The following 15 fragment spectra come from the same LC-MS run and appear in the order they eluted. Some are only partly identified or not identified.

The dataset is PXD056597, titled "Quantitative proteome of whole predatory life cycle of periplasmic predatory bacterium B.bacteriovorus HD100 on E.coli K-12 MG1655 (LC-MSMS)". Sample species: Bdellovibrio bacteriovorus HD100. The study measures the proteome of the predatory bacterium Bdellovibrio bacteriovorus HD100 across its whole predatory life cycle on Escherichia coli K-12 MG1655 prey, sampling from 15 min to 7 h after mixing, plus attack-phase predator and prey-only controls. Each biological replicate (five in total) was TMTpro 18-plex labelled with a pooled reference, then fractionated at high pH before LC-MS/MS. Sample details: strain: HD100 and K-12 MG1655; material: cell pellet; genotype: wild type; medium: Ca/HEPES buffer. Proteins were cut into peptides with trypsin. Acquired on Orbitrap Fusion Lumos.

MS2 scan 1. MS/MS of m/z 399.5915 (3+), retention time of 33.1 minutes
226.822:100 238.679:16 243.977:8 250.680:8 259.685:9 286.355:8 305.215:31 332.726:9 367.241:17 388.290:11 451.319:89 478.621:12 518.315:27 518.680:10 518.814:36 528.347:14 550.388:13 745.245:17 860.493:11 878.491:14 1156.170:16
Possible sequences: none found

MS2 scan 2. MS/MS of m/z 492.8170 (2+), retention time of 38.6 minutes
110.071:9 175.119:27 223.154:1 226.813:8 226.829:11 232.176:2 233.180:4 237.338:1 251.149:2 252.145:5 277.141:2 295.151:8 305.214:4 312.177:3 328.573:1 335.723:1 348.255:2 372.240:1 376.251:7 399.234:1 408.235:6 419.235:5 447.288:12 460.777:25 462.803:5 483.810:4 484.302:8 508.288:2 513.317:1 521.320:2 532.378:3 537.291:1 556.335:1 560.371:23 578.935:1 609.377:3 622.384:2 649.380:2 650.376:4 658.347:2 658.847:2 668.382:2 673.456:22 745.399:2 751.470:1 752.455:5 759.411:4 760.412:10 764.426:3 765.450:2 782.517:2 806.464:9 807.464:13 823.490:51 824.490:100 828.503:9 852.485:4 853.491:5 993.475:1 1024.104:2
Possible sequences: none found

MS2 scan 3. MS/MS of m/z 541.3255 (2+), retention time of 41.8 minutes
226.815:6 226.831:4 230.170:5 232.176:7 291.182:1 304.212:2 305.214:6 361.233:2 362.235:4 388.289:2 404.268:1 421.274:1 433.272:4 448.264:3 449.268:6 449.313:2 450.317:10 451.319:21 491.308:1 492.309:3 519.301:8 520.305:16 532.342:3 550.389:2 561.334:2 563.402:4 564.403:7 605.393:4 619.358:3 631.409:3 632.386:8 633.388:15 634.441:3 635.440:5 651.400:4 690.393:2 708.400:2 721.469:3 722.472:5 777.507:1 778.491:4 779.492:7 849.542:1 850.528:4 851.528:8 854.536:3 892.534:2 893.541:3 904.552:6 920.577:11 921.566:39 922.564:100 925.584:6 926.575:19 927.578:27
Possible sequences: unknown

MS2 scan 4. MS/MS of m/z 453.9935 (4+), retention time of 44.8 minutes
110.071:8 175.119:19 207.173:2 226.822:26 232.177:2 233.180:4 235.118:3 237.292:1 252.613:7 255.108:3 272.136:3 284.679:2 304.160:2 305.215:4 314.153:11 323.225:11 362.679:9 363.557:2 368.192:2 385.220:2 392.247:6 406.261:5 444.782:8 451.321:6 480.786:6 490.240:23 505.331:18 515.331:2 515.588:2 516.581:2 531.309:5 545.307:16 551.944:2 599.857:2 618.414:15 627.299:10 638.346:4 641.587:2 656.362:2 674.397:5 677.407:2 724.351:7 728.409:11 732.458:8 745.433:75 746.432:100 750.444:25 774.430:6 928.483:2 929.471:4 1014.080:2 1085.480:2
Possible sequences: unknown

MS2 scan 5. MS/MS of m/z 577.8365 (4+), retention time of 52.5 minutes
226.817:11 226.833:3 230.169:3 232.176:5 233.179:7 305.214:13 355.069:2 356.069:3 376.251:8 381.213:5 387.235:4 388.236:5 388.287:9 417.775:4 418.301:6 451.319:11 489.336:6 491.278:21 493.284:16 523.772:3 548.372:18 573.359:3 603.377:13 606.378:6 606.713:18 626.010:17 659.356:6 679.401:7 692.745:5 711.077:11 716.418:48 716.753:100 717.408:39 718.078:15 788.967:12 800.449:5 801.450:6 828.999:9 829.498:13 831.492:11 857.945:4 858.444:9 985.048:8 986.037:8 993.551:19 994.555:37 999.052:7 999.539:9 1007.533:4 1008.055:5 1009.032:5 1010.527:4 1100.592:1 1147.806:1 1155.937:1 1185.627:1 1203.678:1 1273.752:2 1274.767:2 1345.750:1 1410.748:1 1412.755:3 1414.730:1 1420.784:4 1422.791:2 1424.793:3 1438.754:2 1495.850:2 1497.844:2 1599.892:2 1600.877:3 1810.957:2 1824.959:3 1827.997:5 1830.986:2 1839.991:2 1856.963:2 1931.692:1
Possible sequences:
#1 (+304.21)-LANLDQTREENLRK(+304.21) - fair, 70%
Interpreted peaks:
305.214,cleaved tag
417.775,y4(2+)
418.301,b1
451.319,y1
489.336,b2
493.284,y9(3+)
603.377,b3
831.492,b5
1345.750,b9
1839.991,b13-H2O

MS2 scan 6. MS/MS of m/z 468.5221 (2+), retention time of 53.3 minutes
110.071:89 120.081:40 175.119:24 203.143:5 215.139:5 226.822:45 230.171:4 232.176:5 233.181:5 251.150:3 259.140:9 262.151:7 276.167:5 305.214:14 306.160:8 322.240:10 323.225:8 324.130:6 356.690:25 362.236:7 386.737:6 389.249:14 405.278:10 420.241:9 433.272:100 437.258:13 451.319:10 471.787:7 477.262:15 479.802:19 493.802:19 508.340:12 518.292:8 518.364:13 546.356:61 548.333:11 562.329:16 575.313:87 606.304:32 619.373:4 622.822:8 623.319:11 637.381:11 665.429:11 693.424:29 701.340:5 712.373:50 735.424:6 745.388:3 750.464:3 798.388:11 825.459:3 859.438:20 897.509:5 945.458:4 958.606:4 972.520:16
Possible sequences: unidentified
A peptide near this m/z would explain some peaks: (+304.21)-QLFHGELTR (3+), giving y1 175.119, y2 276.167, y3 389.249, y4 518.292, b2 546.356, y5 575.313, b3 693.424, y6 712.373, y7 859.438, y8 972.520

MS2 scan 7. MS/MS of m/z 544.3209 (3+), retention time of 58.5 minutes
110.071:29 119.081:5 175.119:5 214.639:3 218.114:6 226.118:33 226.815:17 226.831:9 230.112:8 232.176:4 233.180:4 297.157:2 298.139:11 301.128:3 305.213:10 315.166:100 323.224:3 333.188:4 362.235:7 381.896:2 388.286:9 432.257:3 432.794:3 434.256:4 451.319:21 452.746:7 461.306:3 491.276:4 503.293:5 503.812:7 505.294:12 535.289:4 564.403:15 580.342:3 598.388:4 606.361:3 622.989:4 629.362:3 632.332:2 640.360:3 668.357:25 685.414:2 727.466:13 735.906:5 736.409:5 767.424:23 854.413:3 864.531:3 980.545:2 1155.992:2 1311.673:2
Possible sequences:
#1 (+304.21)-EAYVHYLK(+304.21) - firm, 98%
Precursor error: +2.0 ppm; Bonds covered: 7 of 7; Protein's organism: Bdellovibrio bacteriovorus
Interpreted peaks:
110.071,H immonium
305.213,cleaved tag
434.256,b1
451.319,y1
452.746,b5(2+)
505.294,b2
564.403,y2
640.360,a3
668.357,b3
727.466,y3
767.424,b4
864.531,y4

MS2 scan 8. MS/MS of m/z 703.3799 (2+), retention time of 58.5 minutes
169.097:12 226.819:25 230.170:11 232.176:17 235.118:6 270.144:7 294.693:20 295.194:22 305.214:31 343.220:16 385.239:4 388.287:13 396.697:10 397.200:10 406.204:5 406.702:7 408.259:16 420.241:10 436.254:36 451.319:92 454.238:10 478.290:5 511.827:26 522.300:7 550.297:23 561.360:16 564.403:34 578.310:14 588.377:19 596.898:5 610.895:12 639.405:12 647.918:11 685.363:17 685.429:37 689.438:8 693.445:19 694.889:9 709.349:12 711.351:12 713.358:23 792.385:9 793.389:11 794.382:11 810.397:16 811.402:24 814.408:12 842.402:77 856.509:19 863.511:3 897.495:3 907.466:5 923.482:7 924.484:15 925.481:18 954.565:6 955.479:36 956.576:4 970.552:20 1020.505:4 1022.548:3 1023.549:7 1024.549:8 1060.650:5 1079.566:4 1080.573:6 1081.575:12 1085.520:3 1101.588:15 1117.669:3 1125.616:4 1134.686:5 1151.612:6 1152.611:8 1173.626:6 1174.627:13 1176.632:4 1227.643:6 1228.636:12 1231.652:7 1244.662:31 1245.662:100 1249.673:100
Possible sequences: unassigned
A peptide near this m/z would explain some peaks: (+304.21)-DGTMTLVGAPATPHK(+304.21) (3+), giving y1 451.319, b3 578.310, y2 588.377, y3 685.429, b4 709.349, b5 810.397, b6 923.482, y6 954.565, b7 1022.548, b8 1079.566

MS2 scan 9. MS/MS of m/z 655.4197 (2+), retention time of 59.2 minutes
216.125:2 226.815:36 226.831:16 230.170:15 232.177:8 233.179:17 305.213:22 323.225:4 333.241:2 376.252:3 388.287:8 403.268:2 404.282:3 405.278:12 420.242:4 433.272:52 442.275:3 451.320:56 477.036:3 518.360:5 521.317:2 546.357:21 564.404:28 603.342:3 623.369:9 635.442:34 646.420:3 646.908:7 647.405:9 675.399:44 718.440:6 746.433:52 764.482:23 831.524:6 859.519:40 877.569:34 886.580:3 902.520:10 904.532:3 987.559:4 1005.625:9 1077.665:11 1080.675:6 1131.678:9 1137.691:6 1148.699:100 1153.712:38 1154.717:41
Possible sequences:
#1 (+304.21)-AAVEALK(+304.21) - tentative, 60%
Interpreted peaks:
305.213,cleaved tag
376.252,b1
451.320,y1
518.360,a3
546.357,b3
564.404,y2
635.442,y3
646.420,parent-H2O(2+)
646.908,parent-NH3(2+)
647.405,a4
675.399,b4
718.440,a5
746.433,b5
764.482,y4
831.524,a6
859.519,b6

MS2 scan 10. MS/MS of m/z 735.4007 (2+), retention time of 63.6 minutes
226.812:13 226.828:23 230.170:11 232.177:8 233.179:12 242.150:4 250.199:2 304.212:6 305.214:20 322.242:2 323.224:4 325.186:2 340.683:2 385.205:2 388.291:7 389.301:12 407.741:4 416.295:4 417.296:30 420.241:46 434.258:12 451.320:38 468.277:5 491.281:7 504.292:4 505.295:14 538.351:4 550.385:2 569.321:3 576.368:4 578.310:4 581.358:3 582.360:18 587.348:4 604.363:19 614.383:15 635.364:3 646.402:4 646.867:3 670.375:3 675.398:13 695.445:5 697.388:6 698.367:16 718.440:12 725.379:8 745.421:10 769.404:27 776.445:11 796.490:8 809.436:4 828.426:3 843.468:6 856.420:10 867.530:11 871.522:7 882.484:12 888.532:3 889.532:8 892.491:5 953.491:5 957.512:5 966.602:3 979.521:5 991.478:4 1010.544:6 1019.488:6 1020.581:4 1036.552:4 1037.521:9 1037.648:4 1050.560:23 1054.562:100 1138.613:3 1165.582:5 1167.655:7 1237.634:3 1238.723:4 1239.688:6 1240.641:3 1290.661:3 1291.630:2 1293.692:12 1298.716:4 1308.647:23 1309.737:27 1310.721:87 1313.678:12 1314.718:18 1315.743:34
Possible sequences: no peptide assigned
A peptide near this m/z would explain some peaks: (+304.21)-EAVATIMK(+304.21) (2+), giving y1 451.320, b2 505.295, y2 582.360, b3 604.363, b4 675.398, y3 695.445, b5 776.445, y4 796.490, y5 867.530, b6 889.532, y6 966.602

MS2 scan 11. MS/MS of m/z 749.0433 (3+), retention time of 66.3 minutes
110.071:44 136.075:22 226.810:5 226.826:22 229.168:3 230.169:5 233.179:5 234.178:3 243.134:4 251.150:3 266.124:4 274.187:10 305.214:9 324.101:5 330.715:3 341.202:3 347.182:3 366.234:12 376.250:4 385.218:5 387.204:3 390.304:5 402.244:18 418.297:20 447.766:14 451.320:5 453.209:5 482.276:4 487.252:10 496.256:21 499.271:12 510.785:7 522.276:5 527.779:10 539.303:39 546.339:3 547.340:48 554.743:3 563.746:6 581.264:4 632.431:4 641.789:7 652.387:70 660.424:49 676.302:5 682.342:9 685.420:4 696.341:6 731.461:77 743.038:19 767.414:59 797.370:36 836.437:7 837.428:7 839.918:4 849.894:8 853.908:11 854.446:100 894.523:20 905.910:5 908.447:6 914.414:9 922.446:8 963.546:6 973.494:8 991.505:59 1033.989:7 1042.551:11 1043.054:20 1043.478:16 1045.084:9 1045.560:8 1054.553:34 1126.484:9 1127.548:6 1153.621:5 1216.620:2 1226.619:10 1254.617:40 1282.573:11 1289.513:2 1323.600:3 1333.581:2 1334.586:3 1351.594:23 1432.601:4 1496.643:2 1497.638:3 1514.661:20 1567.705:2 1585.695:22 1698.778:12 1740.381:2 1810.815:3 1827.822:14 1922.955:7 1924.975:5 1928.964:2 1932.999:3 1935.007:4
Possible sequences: no reliable match

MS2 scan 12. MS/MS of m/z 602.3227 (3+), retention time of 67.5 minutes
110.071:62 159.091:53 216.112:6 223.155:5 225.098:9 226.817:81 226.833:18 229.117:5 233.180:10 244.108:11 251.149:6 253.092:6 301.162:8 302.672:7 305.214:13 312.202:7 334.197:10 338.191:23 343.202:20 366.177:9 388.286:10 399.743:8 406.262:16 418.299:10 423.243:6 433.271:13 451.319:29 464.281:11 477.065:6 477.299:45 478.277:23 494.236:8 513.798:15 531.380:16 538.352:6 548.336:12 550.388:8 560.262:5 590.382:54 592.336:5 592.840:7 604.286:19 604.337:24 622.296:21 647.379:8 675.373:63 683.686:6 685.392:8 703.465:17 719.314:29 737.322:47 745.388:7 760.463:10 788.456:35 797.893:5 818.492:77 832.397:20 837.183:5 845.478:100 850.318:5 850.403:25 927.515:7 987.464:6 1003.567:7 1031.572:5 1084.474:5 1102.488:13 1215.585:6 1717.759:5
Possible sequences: unknown

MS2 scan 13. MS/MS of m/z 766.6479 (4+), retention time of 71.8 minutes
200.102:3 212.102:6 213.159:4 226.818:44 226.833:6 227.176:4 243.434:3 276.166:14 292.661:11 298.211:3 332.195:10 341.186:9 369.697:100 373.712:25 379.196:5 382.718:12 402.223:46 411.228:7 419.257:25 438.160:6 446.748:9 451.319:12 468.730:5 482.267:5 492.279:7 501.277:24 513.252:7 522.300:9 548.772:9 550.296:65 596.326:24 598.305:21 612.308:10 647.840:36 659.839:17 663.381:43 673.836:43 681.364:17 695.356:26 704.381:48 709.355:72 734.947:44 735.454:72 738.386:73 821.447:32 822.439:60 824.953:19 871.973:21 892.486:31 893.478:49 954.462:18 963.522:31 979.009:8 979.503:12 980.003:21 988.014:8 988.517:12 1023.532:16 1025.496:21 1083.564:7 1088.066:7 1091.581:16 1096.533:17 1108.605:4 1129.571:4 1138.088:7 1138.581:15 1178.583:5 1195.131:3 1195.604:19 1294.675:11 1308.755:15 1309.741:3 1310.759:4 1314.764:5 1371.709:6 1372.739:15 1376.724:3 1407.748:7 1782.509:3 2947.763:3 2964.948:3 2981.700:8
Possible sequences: unknown

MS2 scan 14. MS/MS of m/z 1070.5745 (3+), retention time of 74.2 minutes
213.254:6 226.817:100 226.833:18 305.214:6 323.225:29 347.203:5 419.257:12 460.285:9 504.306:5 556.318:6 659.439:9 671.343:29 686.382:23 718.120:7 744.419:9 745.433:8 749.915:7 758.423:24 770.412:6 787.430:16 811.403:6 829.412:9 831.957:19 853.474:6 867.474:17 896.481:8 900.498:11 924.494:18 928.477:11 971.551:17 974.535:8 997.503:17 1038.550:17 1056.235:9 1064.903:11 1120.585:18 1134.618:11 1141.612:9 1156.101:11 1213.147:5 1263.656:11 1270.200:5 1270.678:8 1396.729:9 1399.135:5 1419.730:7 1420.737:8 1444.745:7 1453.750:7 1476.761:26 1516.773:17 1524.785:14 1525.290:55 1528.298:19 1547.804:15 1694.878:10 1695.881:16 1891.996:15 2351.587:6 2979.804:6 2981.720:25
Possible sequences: no reliable match

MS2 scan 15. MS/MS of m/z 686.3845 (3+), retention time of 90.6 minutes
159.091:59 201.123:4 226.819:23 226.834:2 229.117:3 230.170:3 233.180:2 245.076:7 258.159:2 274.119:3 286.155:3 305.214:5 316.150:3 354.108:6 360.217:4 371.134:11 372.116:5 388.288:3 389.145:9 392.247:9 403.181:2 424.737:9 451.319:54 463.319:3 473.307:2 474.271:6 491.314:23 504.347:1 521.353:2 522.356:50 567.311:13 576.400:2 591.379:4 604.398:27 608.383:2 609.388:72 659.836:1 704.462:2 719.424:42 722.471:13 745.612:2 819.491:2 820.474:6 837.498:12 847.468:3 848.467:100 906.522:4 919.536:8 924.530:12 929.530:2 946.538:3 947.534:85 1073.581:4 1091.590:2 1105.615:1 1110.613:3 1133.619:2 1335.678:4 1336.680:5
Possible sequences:
#1 (+304.21)-SVIDEVWSDLSAK(+304.21) - firm, 99%
Precursor error: -1.0 ppm; Bonds covered: 12 of 12; Protein's organism: Bdellovibrio bacteriovorus
Interpreted peaks:
159.091,W immonium
201.123,int. LS
229.117,int. ID
245.076,int. DE
258.159,int. VW-CO
274.119,int. WS
286.155,int. VW
305.214,cleaved tag
316.150,int. SDL
371.134,int. WSD-H2O
389.145,int. WSD
392.247,b1
403.181,int. SDLS
451.319,y1
463.319,a2
473.307,b2-H2O
491.314,b2
504.347,y2-H2O
522.356,y2
576.400,a3
591.379,y3-H2O
604.398,b3
609.388,y3
704.462,y4-H2O
719.424,b4
722.471,y4
819.491,y5-H2O
820.474,y5-NH3
837.498,y5
848.467,b5
906.522,y6-H2O
919.536,a6
924.530,y6
929.530,b6-H2O
947.534,b6
1105.615,a7
1110.613,y7
1133.619,b7
1335.678,b9
1336.680,b9 iso1